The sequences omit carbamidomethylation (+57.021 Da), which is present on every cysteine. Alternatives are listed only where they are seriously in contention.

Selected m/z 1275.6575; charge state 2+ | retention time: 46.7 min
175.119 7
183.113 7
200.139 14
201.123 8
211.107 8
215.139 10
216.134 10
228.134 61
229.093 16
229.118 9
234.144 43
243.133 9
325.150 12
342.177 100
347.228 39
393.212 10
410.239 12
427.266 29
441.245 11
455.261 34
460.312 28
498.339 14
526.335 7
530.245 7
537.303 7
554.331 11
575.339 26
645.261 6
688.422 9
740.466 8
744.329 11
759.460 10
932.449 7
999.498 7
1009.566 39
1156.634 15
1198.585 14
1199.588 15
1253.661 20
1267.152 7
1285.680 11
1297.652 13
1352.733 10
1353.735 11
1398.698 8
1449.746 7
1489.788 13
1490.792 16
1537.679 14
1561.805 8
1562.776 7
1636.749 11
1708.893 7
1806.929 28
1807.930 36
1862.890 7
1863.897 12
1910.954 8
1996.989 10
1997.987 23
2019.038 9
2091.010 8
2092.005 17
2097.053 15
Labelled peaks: y2 at 234.14 | y3 at 347.23 | y4 at 460.31 | y5 at 575.34 | y6 at 688.42 | y7 at 759.46 | y11 at 1253.66 | y12 at 1352.73 | y13 at 1489.79 | y18 at 1996.99 | b2 at 228.13 | b3 at 342.18 | b4 at 455.26 | b5 at 554.33 | b11 at 1198.59 | b12 at 1297.65 | b13 at 1398.70 | b17 at 1862.89 | b19 at 2091.01 | y2-H2O at 216.13 | b2-NH3 at 211.11 | b3-NH3 at 325.15 | b5-NH3 at 537.30 | a2 at 200.14 | a4 at 427.27 | a5 at 526.34 | p-NH3^2 at 1267.15 | int VT-H2O at 183.11 | int VT at 201.12 | int NN at 229.09 | int ID at 229.12 | int NNIV at 441.25 | b11+i at 1199.59 | y12+i at 1353.74 | y13+i at 1490.79 | b17+i at 1863.90 | y18+i at 1997.99 | b19+i at 2092.01
Putative IDs:
1. LNNIVSSDFAHVTYTEAIDILSK, 99%
Mods: none; Calculated mass: 2549.3013 Da; Share of listed intensity explained: 69%; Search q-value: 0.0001; Protein's organism: Acetivibrio thermocellus; Observed mass: 2549.300 Da; Order not shown by the fragments: L1-N2, S6-A10, Y14-E16, S22-K23

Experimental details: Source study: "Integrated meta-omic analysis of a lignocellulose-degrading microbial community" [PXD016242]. Cleaved with trypsin. Fragmentation: HCD; instrument: Q Exactive.